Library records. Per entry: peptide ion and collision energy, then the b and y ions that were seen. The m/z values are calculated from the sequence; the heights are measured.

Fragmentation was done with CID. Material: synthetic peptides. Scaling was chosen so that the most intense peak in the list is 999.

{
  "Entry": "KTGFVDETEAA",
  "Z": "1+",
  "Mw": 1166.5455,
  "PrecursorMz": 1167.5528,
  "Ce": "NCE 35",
  "ions": [[391.182,3,"y(4)"],[434.240,12,"b(4)"],[520.225,34,"y(5)"],[533.308,112,"b(5)"],[635.252,4,"y(6)"],[648.335,327,"b(6)"],[734.320,16,"y(7)"],[777.378,239,"b(7)"],[878.425,220,"b(8)"],[881.389,10,"y(8)"],[938.410,32,"y(9)"],[1007.468,699,"b(9)"],[1039.458,61,"y(10)"],[1078.505,999,"b(10)"]]
}

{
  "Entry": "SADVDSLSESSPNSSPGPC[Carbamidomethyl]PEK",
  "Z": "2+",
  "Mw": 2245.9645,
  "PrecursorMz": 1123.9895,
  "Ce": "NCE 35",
  "ions": [[373.172,52,"b(4)"],[373.208,52,"y(3)"],[488.199,22,"b(5)"],[533.239,6,"y(4)"],[575.231,20,"b(6)"],[585.266,3,"y(11)^2"],[630.292,56,"y(5)"],[672.298,9,"y(13)^2"],[687.313,51,"y(6)"],[688.315,81,"b(7)"],[736.820,4,"y(14)^2"],[775.347,45,"b(8)"],[780.336,7,"y(15)^2"],[784.366,886,"y(7)"],[836.878,5,"y(16)^2"],[871.398,203,"y(8)"],[880.394,38,"y(17)^2"],[904.389,92,"b(9)"],[937.907,33,"y(18)^2"],[958.430,103,"y(9)"],[991.421,112,"b(10)"],[1044.955,13,"y(20)^2"],[1072.473,34,"y(10)"],[1078.453,157,"b(11)"],[1169.526,999,"y(11)"],[1175.506,6,"b(12)"],[1256.558,517,"y(12)"],[1289.549,44,"b(13)"],[1343.590,519,"y(13)"],[1376.581,78,"b(14)"],[1463.613,268,"b(15)"],[1472.632,187,"y(14)"],[1559.664,421,"y(15)"],[1560.666,263,"b(16)"],[1617.688,26,"b(17)"],[1672.748,45,"y(16)"],[1714.740,2,"b(18)"],[1759.780,56,"y(17)"],[1874.771,91,"b(19)"],[1874.807,91,"y(18)"],[1971.824,1,"b(20)"],[1973.876,1,"y(19)"]]
}

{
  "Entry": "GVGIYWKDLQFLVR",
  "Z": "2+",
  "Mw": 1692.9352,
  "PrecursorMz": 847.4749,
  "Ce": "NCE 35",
  "ions": [[274.187,30,"y(2)"],[327.203,39,"b(4)"],[387.271,49,"y(3)"],[460.237,1,"b(8)^2"],[490.266,57,"b(5)"],[509.806,96,"y(8)^2"],[534.340,156,"y(4)"],[580.809,4,"b(10)^2"],[602.846,121,"y(9)^2"],[654.343,18,"b(11)^2"],[662.398,188,"y(5)"],[676.345,205,"b(6)"],[684.377,606,"y(10)^2"],[710.885,5,"b(12)^2"],[740.919,116,"y(11)^2"],[760.419,19,"b(13)^2"],[769.430,584,"y(12)^2"],[775.482,538,"y(6)"],[804.440,71,"b(7)"],[818.964,45,"y(13)^2"],[890.509,999,"y(7)"],[919.467,213,"b(8)"],[1018.604,862,"y(8)"],[1032.551,90,"b(9)"],[1160.610,84,"b(10)"],[1204.684,858,"y(9)"],[1307.678,51,"b(11)"],[1367.747,621,"y(10)"],[1420.762,52,"b(12)"],[1480.831,9,"y(11)"],[1519.831,86,"b(13)"],[1537.853,23,"y(12)"]]
}